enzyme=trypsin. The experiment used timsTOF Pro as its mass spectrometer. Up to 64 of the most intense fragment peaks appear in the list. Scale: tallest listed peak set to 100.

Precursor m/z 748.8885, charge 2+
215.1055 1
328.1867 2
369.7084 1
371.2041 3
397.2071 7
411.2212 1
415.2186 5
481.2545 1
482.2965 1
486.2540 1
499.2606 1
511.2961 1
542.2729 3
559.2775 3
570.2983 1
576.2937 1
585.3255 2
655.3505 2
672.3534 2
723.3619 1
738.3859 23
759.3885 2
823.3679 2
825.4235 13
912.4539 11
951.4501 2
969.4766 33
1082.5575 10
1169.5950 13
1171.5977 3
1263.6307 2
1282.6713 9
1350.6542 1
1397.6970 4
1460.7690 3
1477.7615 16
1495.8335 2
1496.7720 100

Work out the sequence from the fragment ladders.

Taking the precursor at m/z 748.8885 with its charge of 2+, we get a neutral mass of 1495.762 Da.

y-ion series, C-terminus onward, starting at 19.018 (water plus a proton):
y(n) 371.2041: +352.1863 = residues not identified by this step
y(n) 499.2606: +128.0565 = Q
y(n) 570.2983: +71.0377 = A
y(n) 738.3859: +168.0876 = a gap that may be A + P (this step gives no order)
y(n) 825.4235: +87.0376 = S
y(n) 912.4539: +87.0304 = S
y(n) 969.4766: +57.0227 = G
y(n) 1082.5575: +113.0809 = L/I
y(n) 1169.5950: +87.0375 = S
y(n) 1282.6713: +113.0763 = L/I
y(n) 1397.6970: +115.0257 = D
End of the y ladder to MH+: 99.07 = V

The b series is read from the N-terminus and starts from a proton (1.007):
b2 215.1055: +214.0982 = a gap that may be D + V (this step gives no order)
b3 328.1867: +113.0812 = L/I
b4 415.2186: +87.0319 = S
b6 585.3255: +170.1069 = a gap that may be A + V, or G + L/I (this step gives no order)
b7 672.3534: +87.0279 = S
b8 759.3885: +87.0351 = S
b(n) 1263.6307: +504.2422 = residues not identified by this step
b(n) 1350.6542: +87.0235 = S
Delta (MH+ - H2O - last b): 128.10 = K

The complement of y 371.2041 lies 137.06 from b 1263.6307: H

These singly charged ions give only part of the sequence: VDLSLGSS[168.0876 Da]AQHSK. Leu and Ile weigh the same, so both are written L.

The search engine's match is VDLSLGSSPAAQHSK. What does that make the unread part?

Gap 168.0876 -> PA (168.090)
Total: 1495.763 Da calculated, 1495.762 Da from the precursor.

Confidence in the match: 0.99
Peak labels: [(215.11, "b2"), (328.19, "b3"), (371.20, "y3"), (397.21, "b4-H2O"), (415.22, "b4"), (481.25, "y4-H2O"), (499.26, "y4"), (570.30, "y5"), (576.29, "y12-H2O²⁺"), (585.33, "b6"), (672.35, "b7"), (738.39, "y7"), (759.39, "b8"), (825.42, "y8"), (912.45, "y9"), (951.45, "y10-H2O"), (969.48, "y10"), (1082.56, "y11"), (1169.60, "y12"), (1263.63, "b13"), (1282.67, "y13"), (1350.65, "b14"), (1397.70, "y14"), (1496.77, "precursor")]